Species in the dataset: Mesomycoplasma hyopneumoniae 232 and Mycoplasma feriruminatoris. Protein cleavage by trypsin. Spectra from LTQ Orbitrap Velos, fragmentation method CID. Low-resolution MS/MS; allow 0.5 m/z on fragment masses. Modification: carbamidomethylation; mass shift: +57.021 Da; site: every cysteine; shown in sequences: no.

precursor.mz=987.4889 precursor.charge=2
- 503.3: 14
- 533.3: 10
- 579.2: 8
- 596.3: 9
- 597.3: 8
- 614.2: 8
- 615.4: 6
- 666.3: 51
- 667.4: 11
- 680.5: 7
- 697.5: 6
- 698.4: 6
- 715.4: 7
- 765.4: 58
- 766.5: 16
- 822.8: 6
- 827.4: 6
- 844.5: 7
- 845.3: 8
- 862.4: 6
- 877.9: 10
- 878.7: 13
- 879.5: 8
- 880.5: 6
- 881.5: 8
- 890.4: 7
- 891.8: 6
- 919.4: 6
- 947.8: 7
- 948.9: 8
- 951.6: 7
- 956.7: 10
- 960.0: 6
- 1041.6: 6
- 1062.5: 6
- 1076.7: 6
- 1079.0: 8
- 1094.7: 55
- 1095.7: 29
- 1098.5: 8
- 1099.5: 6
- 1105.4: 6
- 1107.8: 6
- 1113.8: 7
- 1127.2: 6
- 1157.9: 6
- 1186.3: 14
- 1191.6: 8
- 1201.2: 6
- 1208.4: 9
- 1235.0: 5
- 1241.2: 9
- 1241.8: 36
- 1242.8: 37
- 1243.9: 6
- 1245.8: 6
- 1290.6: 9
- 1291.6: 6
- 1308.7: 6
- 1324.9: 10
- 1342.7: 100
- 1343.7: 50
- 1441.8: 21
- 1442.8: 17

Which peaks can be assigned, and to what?
ion	m/z
y4	503.3
y5	666.3
y6	765.4
y7	878.7
y9	1094.7
y10	1241.8
y11	1342.7
y12	1441.8
b5	533.3
b12	1308.7
y9-H2O	1076.7
b6-H2O	614.2
b7-H2O	715.4
b8-H2O	862.4
b11-H2O	1191.6
b12-H2O	1290.6
y5+i	667.4
y6+i	766.5
y7+i	879.5
y9+i	1095.7
y11+i	1343.7
y12+i	1442.8

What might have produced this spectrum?
TTSNEVTFESIVYNELK, probability 0.99

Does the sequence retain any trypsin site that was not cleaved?
None were missed.